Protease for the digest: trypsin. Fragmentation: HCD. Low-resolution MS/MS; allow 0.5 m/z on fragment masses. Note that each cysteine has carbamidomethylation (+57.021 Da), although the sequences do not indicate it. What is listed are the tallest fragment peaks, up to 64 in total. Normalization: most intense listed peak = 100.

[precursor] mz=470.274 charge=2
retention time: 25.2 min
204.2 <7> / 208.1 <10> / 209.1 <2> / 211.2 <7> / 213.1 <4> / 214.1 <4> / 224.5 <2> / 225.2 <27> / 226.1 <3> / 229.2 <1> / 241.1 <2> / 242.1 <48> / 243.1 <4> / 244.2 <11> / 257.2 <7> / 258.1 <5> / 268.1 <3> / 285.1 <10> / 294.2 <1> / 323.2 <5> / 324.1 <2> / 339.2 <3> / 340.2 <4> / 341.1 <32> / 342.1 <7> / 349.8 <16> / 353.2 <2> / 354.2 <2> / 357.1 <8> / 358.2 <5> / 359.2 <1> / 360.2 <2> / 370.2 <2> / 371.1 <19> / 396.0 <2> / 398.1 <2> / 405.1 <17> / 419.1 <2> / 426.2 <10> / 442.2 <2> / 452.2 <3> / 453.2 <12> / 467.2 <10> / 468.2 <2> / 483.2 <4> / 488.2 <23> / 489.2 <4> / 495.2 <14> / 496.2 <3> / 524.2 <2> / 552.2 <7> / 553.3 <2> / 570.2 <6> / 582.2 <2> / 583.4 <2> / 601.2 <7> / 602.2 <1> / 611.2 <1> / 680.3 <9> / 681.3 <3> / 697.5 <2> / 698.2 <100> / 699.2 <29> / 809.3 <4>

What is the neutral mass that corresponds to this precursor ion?
(m/z − 1.00728) × 2 = 938.533 Da.

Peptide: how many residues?
8 amino acid residues.

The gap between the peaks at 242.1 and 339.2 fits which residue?
Subtraction gives 97.1, which matches the residue mass of proline (P) (97.1).

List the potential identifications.
IQPIFHGK
Assignment confidence: very strong, 99%
Competing matches: none

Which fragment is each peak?
204.2  y2
214.1  a2
225.2  b2-NH3
242.1  b2
323.2  y3-H2O
339.2  b3
341.1  y3
349.8  y6++
452.2  b4
488.2  y4
489.2  y4 isotope
601.2  y5
602.2  y5 isotope
698.2  y6
699.2  y6 isotope

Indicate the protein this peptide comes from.
Ornithine carbamoyltransferase (argF, P18186), residues 40 to 47.